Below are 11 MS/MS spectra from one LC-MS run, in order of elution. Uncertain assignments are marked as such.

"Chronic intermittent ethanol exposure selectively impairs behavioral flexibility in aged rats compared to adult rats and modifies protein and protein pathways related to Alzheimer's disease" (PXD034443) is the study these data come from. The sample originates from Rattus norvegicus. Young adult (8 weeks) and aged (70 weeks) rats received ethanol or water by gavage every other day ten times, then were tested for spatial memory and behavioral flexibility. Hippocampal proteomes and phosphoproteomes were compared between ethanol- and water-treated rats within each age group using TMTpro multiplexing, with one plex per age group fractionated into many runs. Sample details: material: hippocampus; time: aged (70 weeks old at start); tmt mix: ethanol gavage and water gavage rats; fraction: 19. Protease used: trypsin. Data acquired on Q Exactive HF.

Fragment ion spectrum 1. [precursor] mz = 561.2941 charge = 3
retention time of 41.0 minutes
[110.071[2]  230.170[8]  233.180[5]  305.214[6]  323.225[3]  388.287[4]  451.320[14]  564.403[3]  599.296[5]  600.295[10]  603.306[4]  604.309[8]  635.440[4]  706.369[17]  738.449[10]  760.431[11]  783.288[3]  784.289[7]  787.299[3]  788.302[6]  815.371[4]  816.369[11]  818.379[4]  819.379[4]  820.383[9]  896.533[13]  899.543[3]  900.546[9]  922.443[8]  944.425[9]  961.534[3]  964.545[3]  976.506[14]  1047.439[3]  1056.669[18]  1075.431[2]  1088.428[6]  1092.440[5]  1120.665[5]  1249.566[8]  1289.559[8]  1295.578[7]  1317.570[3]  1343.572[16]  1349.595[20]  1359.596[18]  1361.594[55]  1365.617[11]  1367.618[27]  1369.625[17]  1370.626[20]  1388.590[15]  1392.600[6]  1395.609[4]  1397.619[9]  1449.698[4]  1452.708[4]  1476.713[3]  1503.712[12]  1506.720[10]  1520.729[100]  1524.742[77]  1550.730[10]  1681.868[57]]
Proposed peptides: no confident match

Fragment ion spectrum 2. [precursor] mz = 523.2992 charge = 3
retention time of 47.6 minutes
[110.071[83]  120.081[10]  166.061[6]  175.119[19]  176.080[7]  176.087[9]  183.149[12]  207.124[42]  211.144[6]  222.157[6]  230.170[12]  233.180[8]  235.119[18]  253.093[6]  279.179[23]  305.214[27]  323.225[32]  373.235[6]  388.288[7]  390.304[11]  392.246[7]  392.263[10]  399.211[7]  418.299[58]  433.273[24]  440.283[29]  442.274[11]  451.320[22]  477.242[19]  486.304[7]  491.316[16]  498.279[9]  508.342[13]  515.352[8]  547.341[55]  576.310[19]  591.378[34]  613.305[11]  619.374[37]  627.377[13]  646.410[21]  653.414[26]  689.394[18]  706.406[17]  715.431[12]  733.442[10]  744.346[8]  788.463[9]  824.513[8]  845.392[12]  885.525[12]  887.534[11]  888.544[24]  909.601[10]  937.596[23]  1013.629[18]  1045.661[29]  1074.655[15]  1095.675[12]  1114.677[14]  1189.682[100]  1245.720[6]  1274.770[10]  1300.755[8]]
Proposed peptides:
* [+304.2071]-IEVSEDGT[-18.0106]K[+304.2071]	favoured
Labelled peaks: 305.214 -> cleaved tag | 390.304 -> a1 | 418.299 -> b1 | 451.320 -> y1 | 547.341 -> b2 | 591.378 -> y3 | 646.410 -> b3 | 706.406 -> y4 | 715.431 -> b4-H2O | 733.442 -> b4

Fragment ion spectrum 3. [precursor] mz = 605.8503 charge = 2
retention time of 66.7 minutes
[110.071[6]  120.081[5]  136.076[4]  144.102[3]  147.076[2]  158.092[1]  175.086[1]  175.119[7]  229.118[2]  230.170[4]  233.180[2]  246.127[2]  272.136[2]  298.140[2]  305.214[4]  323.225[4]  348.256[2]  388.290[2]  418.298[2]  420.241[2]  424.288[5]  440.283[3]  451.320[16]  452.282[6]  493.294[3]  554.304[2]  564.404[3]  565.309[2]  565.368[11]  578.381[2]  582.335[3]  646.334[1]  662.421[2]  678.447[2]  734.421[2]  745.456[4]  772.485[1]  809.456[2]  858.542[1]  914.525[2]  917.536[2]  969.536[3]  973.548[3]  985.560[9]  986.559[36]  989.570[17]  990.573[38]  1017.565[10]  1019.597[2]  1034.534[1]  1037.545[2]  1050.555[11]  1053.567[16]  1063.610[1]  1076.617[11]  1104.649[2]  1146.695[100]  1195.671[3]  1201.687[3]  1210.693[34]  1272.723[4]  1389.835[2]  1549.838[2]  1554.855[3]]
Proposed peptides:
* [+304.2071]-FLPM[+15.9949]LNR	favoured
Labelled peaks: 120.081 -> imm. F | 158.092 -> y1-NH3 | 175.119 -> y1 | 272.136 -> y2-NH3 | 305.214 -> cleaved tag | 424.288 -> a1 | 452.282 -> b1 | 565.368 -> b2 | 582.335 -> y5-CH4SO | 646.334 -> y5 | 662.421 -> b3 | 745.456 -> b4-CH4SO | 809.456 -> b4 | 858.542 -> b5-CH4SO | 1210.693 -> precursor

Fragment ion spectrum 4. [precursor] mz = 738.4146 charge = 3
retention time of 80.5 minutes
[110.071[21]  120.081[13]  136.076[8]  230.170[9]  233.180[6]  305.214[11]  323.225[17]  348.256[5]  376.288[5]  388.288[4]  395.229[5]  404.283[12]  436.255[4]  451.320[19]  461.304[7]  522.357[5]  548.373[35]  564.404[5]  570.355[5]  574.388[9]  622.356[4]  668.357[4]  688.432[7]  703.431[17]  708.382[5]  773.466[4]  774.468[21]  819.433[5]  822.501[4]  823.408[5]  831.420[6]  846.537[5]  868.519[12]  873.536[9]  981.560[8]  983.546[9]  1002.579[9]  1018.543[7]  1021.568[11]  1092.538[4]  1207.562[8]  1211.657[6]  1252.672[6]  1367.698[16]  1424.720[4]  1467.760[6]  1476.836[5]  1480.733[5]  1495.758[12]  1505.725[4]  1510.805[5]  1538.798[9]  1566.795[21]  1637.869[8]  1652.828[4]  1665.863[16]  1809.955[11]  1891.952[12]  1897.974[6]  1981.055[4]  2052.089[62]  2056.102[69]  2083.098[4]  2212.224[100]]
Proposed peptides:
* [+304.2071]-VGLEAVELDDGAAVPK[+304.2071] and a sodium ion in place of a proton (+21.982 Da), position not fixed by the fragments	probable
Protein's organism: Rattus norvegicus
Labelled peaks: 305.214 -> cleaved tag | 376.288 -> a1 | 404.283 -> b1 | 451.320 -> y1 | 461.304 -> b2 | 548.373 -> y2 | 574.388 -> b3 | 703.431 -> b4 | 774.468 -> b5 | 846.537 -> y6 | 873.536 -> b6 | 983.546 -> y7 | 1002.579 -> b7 | 1211.657 -> y9 | 1367.698 -> b10 | 1424.720 -> b11 | 1467.760 -> a12 | 1495.758 -> b12 | 1510.805 -> y12 | 1538.798 -> a13 | 1566.795 -> b13 | 1637.869 -> a14 | 1665.863 -> b14 | 1809.955 -> y15

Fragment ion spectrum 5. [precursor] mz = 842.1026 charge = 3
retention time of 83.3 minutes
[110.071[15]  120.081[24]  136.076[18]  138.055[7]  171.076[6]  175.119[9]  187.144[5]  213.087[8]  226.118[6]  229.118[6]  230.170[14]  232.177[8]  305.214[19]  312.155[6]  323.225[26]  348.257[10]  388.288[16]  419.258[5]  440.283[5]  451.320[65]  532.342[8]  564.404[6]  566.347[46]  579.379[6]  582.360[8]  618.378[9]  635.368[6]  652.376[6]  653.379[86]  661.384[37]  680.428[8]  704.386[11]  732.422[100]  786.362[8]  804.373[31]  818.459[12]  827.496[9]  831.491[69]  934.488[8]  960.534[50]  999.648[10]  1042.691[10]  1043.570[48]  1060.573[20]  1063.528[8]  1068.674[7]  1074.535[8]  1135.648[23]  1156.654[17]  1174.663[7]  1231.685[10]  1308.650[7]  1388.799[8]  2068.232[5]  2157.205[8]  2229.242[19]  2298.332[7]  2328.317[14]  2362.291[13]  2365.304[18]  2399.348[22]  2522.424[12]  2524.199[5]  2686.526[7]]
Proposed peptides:
* [+304.2071]-NLEAVETLGSTSTIC[+47.9847]SDK[+304.2071]	probable
Calculated monoisotopic mass: 2523.2871 Da; Mass error: -0.5 ppm; Backbone bonds with an ion: 12 of 17; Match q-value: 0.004
Labelled peaks: 229.118 -> int VE | 305.214 -> cleaved tag | 419.258 -> b1 | 451.320 -> y1 | 532.342 -> b2 | 566.347 -> y2 | 635.368 -> y3-H2O | 653.379 -> y3 | 661.384 -> b3 | 732.422 -> b4 | 786.362 -> y4-H2O | 804.373 -> y4 | 831.491 -> b5 | 960.534 -> b6 | 1043.570 -> b7-H2O | 1156.654 -> b8-H2O | 1174.663 -> b8 | 1231.685 -> b9

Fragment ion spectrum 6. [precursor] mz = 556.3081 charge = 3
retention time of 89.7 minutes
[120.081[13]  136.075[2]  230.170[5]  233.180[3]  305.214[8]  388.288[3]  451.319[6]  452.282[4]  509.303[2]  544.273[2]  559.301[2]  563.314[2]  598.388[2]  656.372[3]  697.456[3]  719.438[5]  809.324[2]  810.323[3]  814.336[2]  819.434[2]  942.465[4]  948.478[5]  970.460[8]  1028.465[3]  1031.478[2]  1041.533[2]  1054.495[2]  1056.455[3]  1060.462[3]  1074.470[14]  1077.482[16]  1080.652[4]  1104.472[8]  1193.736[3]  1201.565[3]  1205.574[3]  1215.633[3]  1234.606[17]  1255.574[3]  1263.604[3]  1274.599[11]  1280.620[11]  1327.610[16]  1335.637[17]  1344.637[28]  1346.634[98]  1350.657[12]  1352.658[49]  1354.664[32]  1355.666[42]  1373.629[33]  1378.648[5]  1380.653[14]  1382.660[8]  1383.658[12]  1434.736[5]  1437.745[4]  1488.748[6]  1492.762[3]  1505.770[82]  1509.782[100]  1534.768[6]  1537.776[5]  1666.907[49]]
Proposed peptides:
* [+304.2071]-FGFYEVFK[+304.2071] and a sodium ion in place of a proton (+21.982 Da), position not fixed by the fragments	uncertain
Labelled peaks: 120.081 -> imm. F | 136.075 -> imm. Y | 305.214 -> cleaved tag | 451.319 -> y1 | 452.282 -> b1 | 509.303 -> b2 | 598.388 -> y2 | 656.372 -> b3 | 697.456 -> y3 | 819.434 -> b4 | 942.465 -> a5 | 970.460 -> b5 | 1215.633 -> y7 | 1666.907 -> precursor

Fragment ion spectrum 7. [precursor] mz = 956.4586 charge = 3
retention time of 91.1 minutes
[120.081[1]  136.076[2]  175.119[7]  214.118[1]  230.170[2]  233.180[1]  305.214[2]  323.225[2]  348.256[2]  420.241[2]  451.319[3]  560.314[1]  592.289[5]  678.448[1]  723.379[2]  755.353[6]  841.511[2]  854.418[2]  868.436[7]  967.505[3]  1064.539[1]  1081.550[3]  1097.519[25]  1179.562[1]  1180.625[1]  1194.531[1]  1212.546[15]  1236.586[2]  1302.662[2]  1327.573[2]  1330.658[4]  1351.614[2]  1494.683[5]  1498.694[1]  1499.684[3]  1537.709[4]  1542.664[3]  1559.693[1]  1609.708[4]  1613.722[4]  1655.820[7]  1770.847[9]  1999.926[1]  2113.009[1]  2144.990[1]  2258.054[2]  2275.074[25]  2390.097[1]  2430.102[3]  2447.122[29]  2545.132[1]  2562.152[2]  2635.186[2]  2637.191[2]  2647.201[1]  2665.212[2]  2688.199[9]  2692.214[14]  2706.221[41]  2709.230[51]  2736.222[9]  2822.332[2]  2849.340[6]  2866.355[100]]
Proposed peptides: no peptide assigned

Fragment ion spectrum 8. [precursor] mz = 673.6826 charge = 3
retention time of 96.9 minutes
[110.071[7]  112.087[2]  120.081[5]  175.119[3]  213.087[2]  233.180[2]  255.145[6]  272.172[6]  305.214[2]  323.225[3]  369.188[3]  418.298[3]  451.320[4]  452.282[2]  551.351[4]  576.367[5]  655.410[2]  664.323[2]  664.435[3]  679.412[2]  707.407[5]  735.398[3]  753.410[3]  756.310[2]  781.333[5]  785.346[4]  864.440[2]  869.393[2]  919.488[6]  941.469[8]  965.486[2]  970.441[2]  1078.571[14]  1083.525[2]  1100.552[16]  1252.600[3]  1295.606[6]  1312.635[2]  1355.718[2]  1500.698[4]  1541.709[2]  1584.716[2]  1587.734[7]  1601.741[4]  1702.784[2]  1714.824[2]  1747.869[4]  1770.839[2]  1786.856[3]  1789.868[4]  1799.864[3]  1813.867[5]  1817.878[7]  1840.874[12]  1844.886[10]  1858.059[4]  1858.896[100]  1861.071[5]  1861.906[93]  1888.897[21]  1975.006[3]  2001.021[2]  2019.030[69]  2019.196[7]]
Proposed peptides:
* [+304.2071]-LTGMPDLTLSFMNPR and a sodium ion in place of a proton (+21.982 Da), position not fixed by the fragments	probable
Protein's organism: Rattus norvegicus
Labelled peaks: 112.087 -> imm. R-NH3 | 120.081 -> imm. F | 175.119 -> y1 | 255.145 -> y2-NH3 | 272.172 -> y2 | 305.214 -> cleaved tag | 369.188 -> y3-NH3 | 418.298 -> b1 | 576.367 -> b3 | 664.323 -> y5 | 679.412 -> a4 | 707.407 -> b4 | 864.440 -> y7 | 941.469 -> b6 | 965.486 -> y8 | 1078.571 -> y9 | 1295.606 -> y11-NH3 | 1312.635 -> y11 | 1355.718 -> b10 | 1500.698 -> y13 | 1584.716 -> y14-NH3 | 1601.741 -> y14 | 1747.869 -> b13 | 2019.030 -> precursor

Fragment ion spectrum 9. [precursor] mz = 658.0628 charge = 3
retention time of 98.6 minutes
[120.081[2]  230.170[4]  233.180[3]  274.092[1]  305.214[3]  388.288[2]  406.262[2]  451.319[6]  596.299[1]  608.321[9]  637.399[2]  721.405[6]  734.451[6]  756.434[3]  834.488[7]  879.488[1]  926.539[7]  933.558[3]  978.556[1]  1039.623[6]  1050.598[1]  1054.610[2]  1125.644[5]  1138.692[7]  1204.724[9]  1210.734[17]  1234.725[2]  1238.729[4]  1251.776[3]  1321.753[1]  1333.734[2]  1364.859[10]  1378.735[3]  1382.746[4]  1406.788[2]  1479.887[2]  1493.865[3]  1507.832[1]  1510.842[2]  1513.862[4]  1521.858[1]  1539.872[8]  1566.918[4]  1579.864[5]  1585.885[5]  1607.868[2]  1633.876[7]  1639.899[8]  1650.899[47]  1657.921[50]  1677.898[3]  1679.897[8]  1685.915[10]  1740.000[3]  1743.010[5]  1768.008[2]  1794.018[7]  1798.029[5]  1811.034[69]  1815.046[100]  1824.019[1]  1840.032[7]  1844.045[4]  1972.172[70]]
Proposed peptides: no confident match

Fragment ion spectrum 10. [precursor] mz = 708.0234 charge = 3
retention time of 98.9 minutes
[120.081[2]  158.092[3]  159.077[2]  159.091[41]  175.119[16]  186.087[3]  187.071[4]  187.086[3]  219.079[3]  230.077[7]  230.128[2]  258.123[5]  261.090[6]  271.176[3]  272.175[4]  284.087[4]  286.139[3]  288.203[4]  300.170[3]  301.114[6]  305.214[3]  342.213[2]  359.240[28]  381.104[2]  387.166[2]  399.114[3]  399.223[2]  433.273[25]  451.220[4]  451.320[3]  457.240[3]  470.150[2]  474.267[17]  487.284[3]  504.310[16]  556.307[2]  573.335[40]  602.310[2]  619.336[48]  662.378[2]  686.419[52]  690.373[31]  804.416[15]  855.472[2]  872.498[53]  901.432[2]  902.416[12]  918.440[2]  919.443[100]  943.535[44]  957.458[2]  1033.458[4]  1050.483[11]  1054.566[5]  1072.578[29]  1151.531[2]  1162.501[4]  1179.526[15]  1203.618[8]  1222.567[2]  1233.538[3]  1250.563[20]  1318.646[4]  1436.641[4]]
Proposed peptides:
* [+304.2071]-QADANDMEAWLVDALR	secure
Calculated monoisotopic mass: 2121.0485 Da; Mass error: -0.1 ppm; Backbone bonds with an ion: 15 of 15; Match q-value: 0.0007; Protein's organism: Rattus norvegicus
Labelled peaks: 158.092 -> y1-NH3 | 159.077 -> int AD-CO | 159.091 -> imm. W | 175.119 -> y1 | 186.087 -> int AN | 187.071 -> int AD | 230.077 -> int ND | 230.128 -> int AW-CO | 258.123 -> int AW | 261.090 -> int ME | 271.176 -> y2-NH3 | 272.175 -> int WL-CO | 286.139 -> int VDA | 288.203 -> y2 | 300.170 -> int WL | 301.114 -> int DAN | 305.214 -> cleaved tag | 342.213 -> y3-NH3 | 359.240 -> y3 | 387.166 -> int EAW | 399.223 -> int LVDA | 433.273 -> b1 | 457.240 -> y4-NH3 | 474.267 -> y4 | 487.284 -> b2-NH3 | 504.310 -> b2 | 556.307 -> y5-NH3 | 573.335 -> y5 | 602.310 -> y10++ | 619.336 -> b3 | 662.378 -> a4 | 686.419 -> y6 | 690.373 -> b4 | 804.416 -> b5 | 855.472 -> y7-NH3 | 872.498 -> y7 | 901.432 -> b6-H2O | 902.416 -> b6-NH3 | 919.443 -> b6 | 943.535 -> y8 | 1033.458 -> b7-NH3 | 1050.483 -> b7 | 1054.566 -> y9-H2O | 1072.578 -> y9 | 1151.531 -> a8 | 1162.501 -> b8-NH3 | 1179.526 -> b8 | 1203.618 -> y10 | 1222.567 -> a9 | 1233.538 -> b9-NH3 | 1250.563 -> b9 | 1318.646 -> y11 | 1436.641 -> b10

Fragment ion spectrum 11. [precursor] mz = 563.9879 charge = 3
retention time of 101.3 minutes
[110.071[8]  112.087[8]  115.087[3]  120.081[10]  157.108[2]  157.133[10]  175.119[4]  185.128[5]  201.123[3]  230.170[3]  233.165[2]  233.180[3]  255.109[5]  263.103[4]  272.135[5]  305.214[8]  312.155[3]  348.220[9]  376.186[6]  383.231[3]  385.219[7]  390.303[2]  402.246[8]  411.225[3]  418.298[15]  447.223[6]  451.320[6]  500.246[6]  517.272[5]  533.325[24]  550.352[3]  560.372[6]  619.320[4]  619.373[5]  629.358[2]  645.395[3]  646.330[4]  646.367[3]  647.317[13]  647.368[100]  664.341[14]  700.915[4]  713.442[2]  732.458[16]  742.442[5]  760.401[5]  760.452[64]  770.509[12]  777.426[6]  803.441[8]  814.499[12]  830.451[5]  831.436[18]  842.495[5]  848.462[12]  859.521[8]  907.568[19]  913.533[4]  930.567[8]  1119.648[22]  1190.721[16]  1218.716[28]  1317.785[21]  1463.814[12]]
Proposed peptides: no peptide assigned